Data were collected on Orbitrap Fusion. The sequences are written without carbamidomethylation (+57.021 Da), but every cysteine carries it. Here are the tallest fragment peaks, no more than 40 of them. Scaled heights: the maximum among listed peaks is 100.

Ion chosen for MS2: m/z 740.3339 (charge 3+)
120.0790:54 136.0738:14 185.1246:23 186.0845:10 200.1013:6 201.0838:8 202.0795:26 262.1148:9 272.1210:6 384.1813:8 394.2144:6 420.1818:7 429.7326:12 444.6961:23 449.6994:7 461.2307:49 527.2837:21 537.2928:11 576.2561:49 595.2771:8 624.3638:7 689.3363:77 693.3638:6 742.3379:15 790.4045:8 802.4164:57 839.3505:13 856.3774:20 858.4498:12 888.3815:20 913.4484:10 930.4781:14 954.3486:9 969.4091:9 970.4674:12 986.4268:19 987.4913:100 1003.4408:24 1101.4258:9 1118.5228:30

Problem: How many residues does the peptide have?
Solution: 18 amino acid residues.

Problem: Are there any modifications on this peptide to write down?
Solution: Yes, this peptide has phosphorylation on S4 and a heavy SILAC label on R18.

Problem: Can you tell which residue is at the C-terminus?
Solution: Residue: arginine (R).

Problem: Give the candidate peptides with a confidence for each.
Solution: SNIS[Phospho]PNFNFMGQLLDFER[Label:13C(6)15N(4)], very likely, 95%

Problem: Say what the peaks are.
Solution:
| m/z | ion |
|---|---|
| 120.0790 | imm F |
| 185.1246 | y(1) |
| 186.0845 | int. GQ |
| 202.0795 | b(2) |
| 262.1148 | int. NF |
| 384.1813 | b(4)-H3PO4 |
| 461.2307 | y(3) |
| 576.2561 | y(4) |
| 595.2771 | b(6)-H3PO4 |
| 689.3363 | y(5) |
| 742.3379 | b(7)-H3PO4 |
| 802.4164 | y(6) |
| 856.3774 | b(8)-H3PO4 |
| 913.4484 | y(7)-NH3 |
| 930.4781 | y(7) |
| 954.3486 | b(8) |
| 970.4674 | y(8)-NH3 |
| 987.4913 | y(8) |
| 1003.4408 | b(9)-H3PO4 |
| 1101.4258 | b(9) |
| 1118.5228 | y(9) |